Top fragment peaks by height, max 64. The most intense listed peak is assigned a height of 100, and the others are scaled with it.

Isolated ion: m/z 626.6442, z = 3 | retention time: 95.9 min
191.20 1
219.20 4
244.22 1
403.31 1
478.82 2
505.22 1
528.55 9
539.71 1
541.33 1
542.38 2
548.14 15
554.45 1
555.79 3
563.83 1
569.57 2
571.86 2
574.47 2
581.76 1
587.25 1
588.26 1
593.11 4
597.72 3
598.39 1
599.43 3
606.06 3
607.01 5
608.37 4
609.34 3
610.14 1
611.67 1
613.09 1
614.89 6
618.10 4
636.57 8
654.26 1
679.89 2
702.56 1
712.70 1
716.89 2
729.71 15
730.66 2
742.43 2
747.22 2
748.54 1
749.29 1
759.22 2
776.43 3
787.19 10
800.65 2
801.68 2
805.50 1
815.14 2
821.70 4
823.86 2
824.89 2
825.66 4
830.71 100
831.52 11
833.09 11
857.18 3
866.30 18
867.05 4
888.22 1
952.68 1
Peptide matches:
#1 FASDWSEVRPEWGLAK [99%]
PTMs: none; Theoretical neutral mass: 1876.9108 Da; Mass error: -0.0 ppm; Intensity explained: 58%; Bonds covered: 6 of 15; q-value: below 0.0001; Source protein: Probable inorganic carbon transporter subunit DabA (dabA, A6QEA9); Residues: 729-744; Species: Staphylococcus aureus; Neutral mass: 1876.911 Da
Fragment assignments: 219.20 is b2, 528.55 is y9²⁺, 548.14 is y14-H2O³⁺, 593.11 is y10²⁺, 636.57 is y11²⁺, 729.71 is y12²⁺, 787.19 is y13²⁺, 830.71 is y14²⁺, 866.30 is y15²⁺ or b15²⁺

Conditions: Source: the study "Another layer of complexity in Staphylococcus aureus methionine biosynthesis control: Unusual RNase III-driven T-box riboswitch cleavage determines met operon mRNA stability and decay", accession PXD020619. This one is from Staphylococcus aureus subsp. aureus str. Newman. The sample: strain: Newman; material: cells; medium: chemically defined medium without methionine; treatment: methionine addition after methionine deprivation; dose: 10 mM methionine; time: 240 min after methionine addition; method: Orbitrap Elite, label-free. The digesting enzyme was trypsin. Frag. method: CID. Fragment tolerance: 0.5 m/z.